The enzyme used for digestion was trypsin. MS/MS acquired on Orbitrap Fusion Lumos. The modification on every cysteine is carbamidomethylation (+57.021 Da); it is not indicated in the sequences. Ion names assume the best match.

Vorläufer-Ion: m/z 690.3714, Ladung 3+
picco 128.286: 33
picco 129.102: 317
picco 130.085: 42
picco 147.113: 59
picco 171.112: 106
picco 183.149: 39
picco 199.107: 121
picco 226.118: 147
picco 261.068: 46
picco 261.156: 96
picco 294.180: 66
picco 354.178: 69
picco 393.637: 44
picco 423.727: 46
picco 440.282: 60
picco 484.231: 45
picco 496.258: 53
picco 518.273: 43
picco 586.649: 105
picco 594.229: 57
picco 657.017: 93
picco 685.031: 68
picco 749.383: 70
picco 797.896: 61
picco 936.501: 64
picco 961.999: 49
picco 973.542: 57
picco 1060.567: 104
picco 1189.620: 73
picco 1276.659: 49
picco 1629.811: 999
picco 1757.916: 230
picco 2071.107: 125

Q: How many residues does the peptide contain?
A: Peptide length = 19 residues.

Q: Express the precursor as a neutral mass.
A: 2068.092 Da; that is (m/z − 1.00728) times 3.

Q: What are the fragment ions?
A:
y1+	147.11
y2+	261.16
y9+	973.54
y10+	1060.57
y11+	1189.62
y12+	1276.66
y15+	1629.81
y16+	1757.92
b2+	199.11
b4+	440.28
b14++	749.38
b18++	962.00
y1-H2O+	129.10
y1-NH3+	130.09
b3-H2O+	294.18
b9-H2O++	496.26
a2+	171.11
PQ internal	226.12
PQQ internal	354.18

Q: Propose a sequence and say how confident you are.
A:
* TPIKPQQSESSASRPTLNK | 99%

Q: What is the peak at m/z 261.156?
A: mz=261.156; ion=y2+; description=the last 2 residues (NK), charge 1+